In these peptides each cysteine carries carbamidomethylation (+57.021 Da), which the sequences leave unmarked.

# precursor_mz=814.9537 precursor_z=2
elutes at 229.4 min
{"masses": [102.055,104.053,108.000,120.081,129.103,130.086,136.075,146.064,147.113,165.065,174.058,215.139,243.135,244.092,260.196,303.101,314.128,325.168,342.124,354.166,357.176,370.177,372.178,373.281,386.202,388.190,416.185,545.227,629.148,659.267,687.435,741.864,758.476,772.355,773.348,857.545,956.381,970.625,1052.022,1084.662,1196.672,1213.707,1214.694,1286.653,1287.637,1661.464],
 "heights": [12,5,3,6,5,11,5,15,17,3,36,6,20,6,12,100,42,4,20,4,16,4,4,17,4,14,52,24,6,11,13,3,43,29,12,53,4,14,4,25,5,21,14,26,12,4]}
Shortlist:
1. [Acetyl]-MELENIVANSLLLK (prob. 0.99)
Modifications: acetylation on the N-terminus
Formula: C72H125N17O23S
Error: +4.5 ppm
Matched intensity: 77%
Bonds covered: 11 of 13
Organism: Homo sapiens
Ion assignments:
m/z 102.055: immonium E
m/z 104.053: immonium M
m/z 129.103: y1-H2O
m/z 130.086: y1-NH3
m/z 146.064: a1
m/z 147.113: y1
m/z 174.058: b1
m/z 215.139: internal-EL-CO
m/z 243.135: internal-EL
m/z 244.092: internal-EN
m/z 260.196: y2
m/z 303.101: b2
m/z 354.166: internal-ELE-H2O
m/z 357.176: internal-LEN
m/z 372.178: internal-ELE
m/z 373.281: y3
m/z 386.202: internal-ANSL
m/z 388.190: a3
m/z 416.185: b3
m/z 545.227: b4
m/z 659.267: b5
m/z 687.435: y6
m/z 758.476: y7
m/z 772.355: b6
m/z 857.545: y8
m/z 970.625: y9
m/z 1084.662: y10
m/z 1213.707: y11

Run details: Source organism: Homo sapiens. Experimental condition: material: formalin-fixed paraffin-embedded tumor tissue; clinical group: diffuse large B-cell lymphoma; mixed: patient tumor and super-SILAC cell line standard; extract: tryptic peptides, strong anion exchange fractionation. Digestion: trypsin. Fragmentation mode: HCD.